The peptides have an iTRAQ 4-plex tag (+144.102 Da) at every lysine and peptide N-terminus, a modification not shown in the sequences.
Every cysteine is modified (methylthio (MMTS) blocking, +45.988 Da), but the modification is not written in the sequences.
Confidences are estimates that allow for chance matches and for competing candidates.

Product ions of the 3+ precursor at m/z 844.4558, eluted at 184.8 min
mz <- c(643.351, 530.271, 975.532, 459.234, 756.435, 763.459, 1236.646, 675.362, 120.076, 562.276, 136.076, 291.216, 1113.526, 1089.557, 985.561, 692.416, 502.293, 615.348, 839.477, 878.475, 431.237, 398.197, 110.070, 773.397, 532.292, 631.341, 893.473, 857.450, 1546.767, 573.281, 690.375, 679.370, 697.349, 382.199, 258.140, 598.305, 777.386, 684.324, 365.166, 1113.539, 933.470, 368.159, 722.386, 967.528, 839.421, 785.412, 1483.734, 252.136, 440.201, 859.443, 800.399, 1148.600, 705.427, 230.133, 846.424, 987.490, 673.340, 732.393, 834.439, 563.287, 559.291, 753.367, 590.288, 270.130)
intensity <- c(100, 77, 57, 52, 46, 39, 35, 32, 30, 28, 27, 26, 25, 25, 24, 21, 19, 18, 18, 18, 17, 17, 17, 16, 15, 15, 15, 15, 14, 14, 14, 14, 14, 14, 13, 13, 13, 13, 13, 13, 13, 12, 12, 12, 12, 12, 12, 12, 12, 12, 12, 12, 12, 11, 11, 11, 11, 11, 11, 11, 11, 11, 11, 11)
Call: AGADAIITQYFFNPDAYLQLR (confidence 0.90)
Mods: only the fixed ones; Molecular formula: C115[13C]3H175N28[15N]O33; Bond coverage: 12 of 20; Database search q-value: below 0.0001; Neutral mass: 2530.346 Da; Residues whose order the peaks leave open: A1-D4, T8-Q9, Y17-R21
Marked peaks:
| m/z | ion |
|---|---|
| 136.076 | immonium Y |
| 431.237 | a(4) |
| 459.234 | b(4) |
| 530.271 | b(5) |
| 643.351 | b(6) |
| 692.416 | y(5) |
| 756.435 | b(7) |
| 763.459 | y(6) |
| 839.477 | b(8)-18 |
| 878.475 | y(7) |
| 967.528 | b(9)-18 |
| 975.532 | y(8) |
| 985.561 | b(9) |
| 1089.557 | y(9) |
| 1148.600 | b(10) |
| 1236.646 | y(10) |
| 1546.767 | y(12) |

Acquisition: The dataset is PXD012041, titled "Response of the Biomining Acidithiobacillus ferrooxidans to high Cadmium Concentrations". The sample was obtained from Acidithiobacillus ferrooxidans ATCC 53993. Conditions of this sample: strain: ATCC 53993; material: cells; itraq mix: control (114), adapted to 100 mM CdSO4 (115), 60 min shock in 75 mM CdSO4 (116). The protease here was trypsin. Recorded on TripleTOF 5600.